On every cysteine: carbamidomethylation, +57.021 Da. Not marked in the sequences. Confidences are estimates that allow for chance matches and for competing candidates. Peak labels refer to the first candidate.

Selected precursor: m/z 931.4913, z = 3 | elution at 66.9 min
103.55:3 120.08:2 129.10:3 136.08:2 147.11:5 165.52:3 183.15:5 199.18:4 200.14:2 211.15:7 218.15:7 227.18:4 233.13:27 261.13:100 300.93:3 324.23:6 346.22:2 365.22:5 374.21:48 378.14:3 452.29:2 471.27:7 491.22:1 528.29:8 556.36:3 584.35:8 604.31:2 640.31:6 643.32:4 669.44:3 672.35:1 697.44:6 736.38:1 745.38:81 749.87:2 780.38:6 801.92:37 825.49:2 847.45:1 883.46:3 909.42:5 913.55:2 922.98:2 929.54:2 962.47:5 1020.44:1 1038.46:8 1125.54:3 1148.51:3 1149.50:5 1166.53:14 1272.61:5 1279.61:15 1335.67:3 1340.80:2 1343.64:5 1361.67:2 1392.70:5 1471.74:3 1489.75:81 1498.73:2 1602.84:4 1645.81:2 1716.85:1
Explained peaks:
F immonium: 120.08
y1-H2O: 129.10
Y immonium: 136.08
y1: 147.11
internal IP-CO: 183.15
internal LL-CO: 199.18
y2-H2O: 200.14
internal IP: 211.15
y2: 218.15
internal LL: 227.18
internal PY-CO: 233.13
internal PY: 261.13
internal LPI: 324.23
y3: 365.22
internal IPY: 374.21
internal FDD: 378.14
internal PIIQ: 452.29
internal PYLP: 471.27
internal LFDD: 491.22
y4: 528.29
internal PYLPI: 584.35
y10++: 640.31
y5: 643.32
internal PYLPII: 697.44
y12-H2O++: 736.38
y12++: 745.38
y6: 780.38
y13++: 801.92
y14++: 883.46
y7: 909.42
y15-H2O++: 922.98
y8: 1038.46
y9-H2O: 1148.51
y9-NH3: 1149.50
y9: 1166.53
y10: 1279.61
y11: 1392.70
y12-H2O: 1471.74
y12: 1489.75
y13: 1602.84
Call: GRLLFDDIPYLPIIQEEHDYFAK (prob. 99%)
Molecular formula: C132H194N30O37 | Precursor error: +10.7 ppm | Explained intensity: 90% | Cleavages seen: 14 of 22 | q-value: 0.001 | Source protein: Arginine deiminase (arcA, A0AAW9JM70) | Measured neutral mass: 2791.452 Da | Stretches of unproven order: G1-P9

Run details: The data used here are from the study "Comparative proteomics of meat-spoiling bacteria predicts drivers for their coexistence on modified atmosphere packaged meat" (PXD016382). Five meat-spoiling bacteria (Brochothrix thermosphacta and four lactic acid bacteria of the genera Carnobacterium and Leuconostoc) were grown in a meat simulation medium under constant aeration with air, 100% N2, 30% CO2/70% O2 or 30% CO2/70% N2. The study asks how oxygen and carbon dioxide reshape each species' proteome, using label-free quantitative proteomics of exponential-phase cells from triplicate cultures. The protease used was trypsin. Recorded with HCD fragmentation (instrument: Q Exactive HF-X).